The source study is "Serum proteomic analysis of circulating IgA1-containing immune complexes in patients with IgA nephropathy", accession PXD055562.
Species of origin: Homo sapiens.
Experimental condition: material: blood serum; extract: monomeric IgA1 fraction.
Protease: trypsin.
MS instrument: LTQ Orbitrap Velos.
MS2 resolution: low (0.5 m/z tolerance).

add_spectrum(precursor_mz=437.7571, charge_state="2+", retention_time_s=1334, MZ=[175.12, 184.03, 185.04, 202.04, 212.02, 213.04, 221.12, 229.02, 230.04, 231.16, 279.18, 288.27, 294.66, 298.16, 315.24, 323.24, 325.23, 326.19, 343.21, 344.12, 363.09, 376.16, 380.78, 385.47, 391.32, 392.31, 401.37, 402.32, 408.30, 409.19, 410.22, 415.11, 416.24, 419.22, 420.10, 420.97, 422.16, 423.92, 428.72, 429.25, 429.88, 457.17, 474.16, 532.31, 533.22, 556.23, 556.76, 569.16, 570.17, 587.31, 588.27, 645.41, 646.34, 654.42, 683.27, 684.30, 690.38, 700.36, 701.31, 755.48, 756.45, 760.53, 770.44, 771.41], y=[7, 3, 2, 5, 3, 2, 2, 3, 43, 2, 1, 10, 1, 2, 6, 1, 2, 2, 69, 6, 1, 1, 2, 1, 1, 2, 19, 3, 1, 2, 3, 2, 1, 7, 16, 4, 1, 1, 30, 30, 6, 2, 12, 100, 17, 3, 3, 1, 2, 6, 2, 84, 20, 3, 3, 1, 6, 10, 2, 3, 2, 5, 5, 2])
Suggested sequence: KTIEDLR (toss-up)
Fragment assignments: y4 = 532.31, y5 = 645.41, b3 = 343.21, b2 = 230.04, precursor-H2O(2+) = 428.72, y5+i = 646.34, y4+i = 533.22, y2 = 288.27, b6 = 700.36, y1 = 175.12, a3 = 315.24, b5 = 587.31, b6-NH3 = 683.27, b6+i = 701.31, b5+i = 588.27, b6-NH3+i = 684.30